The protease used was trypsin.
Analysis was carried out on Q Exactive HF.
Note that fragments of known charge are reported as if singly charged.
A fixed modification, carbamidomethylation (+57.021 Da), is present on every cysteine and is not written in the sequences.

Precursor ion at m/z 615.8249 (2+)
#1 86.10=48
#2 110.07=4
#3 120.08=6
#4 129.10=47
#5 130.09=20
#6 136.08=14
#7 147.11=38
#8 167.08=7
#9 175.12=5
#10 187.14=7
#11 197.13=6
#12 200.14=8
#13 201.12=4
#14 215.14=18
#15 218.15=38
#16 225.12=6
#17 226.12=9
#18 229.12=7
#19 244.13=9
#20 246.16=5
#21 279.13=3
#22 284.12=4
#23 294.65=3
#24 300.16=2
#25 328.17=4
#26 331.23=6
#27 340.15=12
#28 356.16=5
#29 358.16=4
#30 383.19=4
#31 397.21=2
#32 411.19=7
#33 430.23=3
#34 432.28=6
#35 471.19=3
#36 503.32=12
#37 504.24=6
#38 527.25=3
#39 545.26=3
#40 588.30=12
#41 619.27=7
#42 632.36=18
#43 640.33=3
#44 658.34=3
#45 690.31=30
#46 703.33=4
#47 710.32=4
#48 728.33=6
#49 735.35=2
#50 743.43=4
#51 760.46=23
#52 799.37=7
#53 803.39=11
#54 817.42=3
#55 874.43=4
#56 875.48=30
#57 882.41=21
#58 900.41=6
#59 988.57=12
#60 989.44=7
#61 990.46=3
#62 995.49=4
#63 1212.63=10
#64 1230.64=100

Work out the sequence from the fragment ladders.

Precursor record: m/z 615.8249 | charge 2+ | neutral mass 1229.635 Da.

y ladder, read from the C-terminal end, beginning with water plus a proton (19.018):
y1 147.11: +128.09 = K
y2 218.15: +71.04 = A
y3 331.23: +113.08 = L/I
y4 432.28: +101.05 = T
y5 503.32: +71.04 = A
y6 632.36: +129.04 = E
y7 760.46: +128.10 = K
y8 875.48: +115.02 = D
y9 988.57: +113.09 = L/I
What remains between the final y ion and the whole peptide (MH+)? 242.07 = a gap (residues unknown)

b-ion series, N-terminus onward, starting at 1.007 (a proton):
b(n) 356.16: +355.15 = a gap (residues unknown)
b(n) 471.19: +115.03 = D
b(n) 728.33: +257.14 = a gap that fits E + K, or R + T (order open)
b(n) 799.37: +71.04 = A
b(n) 900.41: +101.04 = T
End of the b ladder to MH+ - H2O: 312.22 = perhaps R + R

Together the steps give [gap 242.07]LDKEATLAK, with each open stretch written as its mass. Any L could be I.

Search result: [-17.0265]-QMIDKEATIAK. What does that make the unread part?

Gap 242.07 -> [-17.0265]-QM (242.073)
Peptide mass: 1229.633 Da (calculated).

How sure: 0.99
Peak identities: 1230.64 precursor, 86.10 imm L/I, 129.10 y1-H2O, 218.15 y2, 147.11 y1, 875.48 y8, 760.46 y7, 882.41 b8-H2O, 130.09 y1-NH3, 632.36 y6, 215.14 TI internal, 503.32 y5, 988.57 y9, 244.13 DK internal, 200.14 y2-H2O, 187.14 TI-CO internal, 799.37 b7, 229.12 ID internal, 331.23 y3, 432.28 y4, 728.33 b6, 900.41 b8, 197.13 TI-H2O internal, 356.16 b3, 710.32 b6-H2O, 328.17 a3, 995.49 b9-H2O, 201.12 y2-NH3, 743.43 y7-NH3, 471.19 b4, 430.23 KEAT internal